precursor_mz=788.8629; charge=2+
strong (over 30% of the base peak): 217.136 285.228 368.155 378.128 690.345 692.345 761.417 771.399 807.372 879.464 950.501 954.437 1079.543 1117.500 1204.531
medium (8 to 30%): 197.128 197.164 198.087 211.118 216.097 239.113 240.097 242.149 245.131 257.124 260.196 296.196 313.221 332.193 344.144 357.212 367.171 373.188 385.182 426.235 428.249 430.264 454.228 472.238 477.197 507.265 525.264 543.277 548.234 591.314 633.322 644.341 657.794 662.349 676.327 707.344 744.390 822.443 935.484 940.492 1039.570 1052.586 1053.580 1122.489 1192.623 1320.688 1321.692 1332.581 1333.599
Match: MLQSYFN(+0.98)GQGFQR (secure)
PTMs: deamidation on N7; Formula: C70H101N19O21S; Mass error: -1.8 ppm; Intensity explained: 30%; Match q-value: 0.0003; Taxon: Chlorobaculum tepidum; Neutral mass: 1575.711 Da; Order taken from the database: M1-L2, G8-Q9, G10-R13
Annotation:
692.345: y6
807.372: y7
954.437: y8
217.136: a2
1204.531: y10
1117.500: y9
245.131: b2
507.265: y4
1332.581: y11
657.794: y11-H2O^2
373.188: b3

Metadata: The sample was taken from Chlorobaculum tepidum TLS. Enzymatic digestion was performed using trypsin. Frag. method: HCD.